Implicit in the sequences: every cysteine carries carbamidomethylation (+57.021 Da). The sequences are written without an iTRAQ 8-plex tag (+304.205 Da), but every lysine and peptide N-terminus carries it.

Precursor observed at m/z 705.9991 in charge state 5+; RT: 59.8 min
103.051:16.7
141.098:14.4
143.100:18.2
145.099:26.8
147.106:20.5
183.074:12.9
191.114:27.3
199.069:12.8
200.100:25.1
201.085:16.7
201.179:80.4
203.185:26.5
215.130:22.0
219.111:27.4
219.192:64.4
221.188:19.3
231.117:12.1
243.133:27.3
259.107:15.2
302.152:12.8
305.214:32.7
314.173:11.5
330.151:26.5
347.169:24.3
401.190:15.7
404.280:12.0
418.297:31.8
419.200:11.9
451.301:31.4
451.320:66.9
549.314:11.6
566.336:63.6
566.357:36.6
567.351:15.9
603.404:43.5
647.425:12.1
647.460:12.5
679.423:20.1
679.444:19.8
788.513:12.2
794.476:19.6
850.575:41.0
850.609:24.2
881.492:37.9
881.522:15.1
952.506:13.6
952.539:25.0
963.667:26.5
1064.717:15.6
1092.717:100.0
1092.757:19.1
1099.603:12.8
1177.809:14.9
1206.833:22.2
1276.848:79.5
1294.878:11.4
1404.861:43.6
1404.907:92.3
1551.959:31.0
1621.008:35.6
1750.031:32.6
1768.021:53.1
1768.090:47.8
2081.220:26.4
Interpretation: LKLELAQFSELEAFAQFASDLDK, 99%
Modifications: only the fixed ones | Calculated mass: 3524.9535 Da | Error: +1.6 ppm | Backbone bonds with an ion: 16 of 22 | Order not fixed by the main ion series: S9-E10, L11-A13, F14-Q16, S19-D20
Interpreted peaks: 451.320 y1 +K, 566.336 y2 +D, 679.423 y3 +L, 881.492 y5 +SD, 952.539 y6 +A, 1099.603 y7 +F, 418.297 b1 +L, 850.609 b2 +K, 963.667 b3 +L, 1092.717 b4 +E, 603.404 b5^2 +L, 1276.848 b6 +A, 1404.907 b7 +Q, 1551.959 b8 +F, 1768.021 b10 +SE, 2081.220 b13 +LEA, 549.314 y2-NH3, 1621.008 b9-H2O, 1750.031 b10-H2O, 201.085 internal-EA, 243.133 internal-LE, 314.173 internal-ELA, 305.214 cleaved tag

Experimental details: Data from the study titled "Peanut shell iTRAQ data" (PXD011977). The sample was taken from Arachis hypogaea. Sample details: run type: fraction series; material: shell; extract: high-pH reversed-phase peptide fraction; itraq channels: mixed treatment conditions. The proteins underwent trypsin digestion. Which instrument? TripleTOF 5600.